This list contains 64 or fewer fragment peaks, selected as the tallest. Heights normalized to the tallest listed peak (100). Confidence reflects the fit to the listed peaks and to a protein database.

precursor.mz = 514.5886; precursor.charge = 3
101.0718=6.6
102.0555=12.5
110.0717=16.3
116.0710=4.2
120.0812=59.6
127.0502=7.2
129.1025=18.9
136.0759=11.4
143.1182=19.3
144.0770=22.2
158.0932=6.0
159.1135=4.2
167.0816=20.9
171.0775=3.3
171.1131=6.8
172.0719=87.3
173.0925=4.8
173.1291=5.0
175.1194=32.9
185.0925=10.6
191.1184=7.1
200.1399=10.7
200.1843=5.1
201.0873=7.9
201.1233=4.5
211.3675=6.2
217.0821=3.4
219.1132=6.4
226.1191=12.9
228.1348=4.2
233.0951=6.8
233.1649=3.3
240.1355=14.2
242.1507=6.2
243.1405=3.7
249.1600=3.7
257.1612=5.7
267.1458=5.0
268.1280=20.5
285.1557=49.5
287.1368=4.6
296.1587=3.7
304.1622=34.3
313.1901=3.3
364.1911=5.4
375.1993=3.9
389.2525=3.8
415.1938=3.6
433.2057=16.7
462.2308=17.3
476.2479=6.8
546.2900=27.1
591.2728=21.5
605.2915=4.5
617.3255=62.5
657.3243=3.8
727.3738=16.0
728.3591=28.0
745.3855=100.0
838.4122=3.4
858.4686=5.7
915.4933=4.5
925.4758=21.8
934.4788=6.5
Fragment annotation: no assignments
Putative IDs: no peptide assigned
Precursor neutral mass: 1540.744 Da

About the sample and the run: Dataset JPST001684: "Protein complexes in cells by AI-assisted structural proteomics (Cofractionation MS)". The sample was sourced from Bacillus subtilis subsp. subtilis str. 168. The sample: strain: 168. Enzyme: trypsin. Recorded on Q Exactive.